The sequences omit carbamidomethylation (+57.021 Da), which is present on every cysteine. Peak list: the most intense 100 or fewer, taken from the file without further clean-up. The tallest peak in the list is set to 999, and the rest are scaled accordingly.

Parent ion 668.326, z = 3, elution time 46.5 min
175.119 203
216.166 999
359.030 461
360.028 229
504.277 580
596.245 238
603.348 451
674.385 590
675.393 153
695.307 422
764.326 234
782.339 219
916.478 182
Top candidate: HQDTNVSFGTNQAVLTDR
Certainty: 90%
Other candidates: n/a
PTMs: none; Elemental formula: C83H131N27O31; Monoisotopic mass: 2001.9504 Da; Explained intensity: 66%; Backbone bonds with an ion: 8 of 17; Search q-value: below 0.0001; From protein: Penicillin-binding protein PBP1A (pbp1a, A0AAX1K0V0); Residues: 379-396; Observed mass: 2001.956 Da
Matched peaks: 175.119 = y1, 504.277 = y4, 596.245 = b5, 603.348 = y5, 674.385 = y6, 675.393 = y6 13C, 695.307 = b6, 764.326 = b7-H2O, 782.339 = b7, 916.478 = y8

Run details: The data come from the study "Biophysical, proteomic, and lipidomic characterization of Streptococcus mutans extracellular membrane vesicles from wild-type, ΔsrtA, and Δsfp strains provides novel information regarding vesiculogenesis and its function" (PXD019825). Source species: Streptococcus mutans serotype C. Conditions of this sample: material: cytoplasmic membrane; medium: Terleckyj defined medium; genotype: sfp deletion. Protease for the digest: trypsin. Acquisition instrument: Q Exactive HF.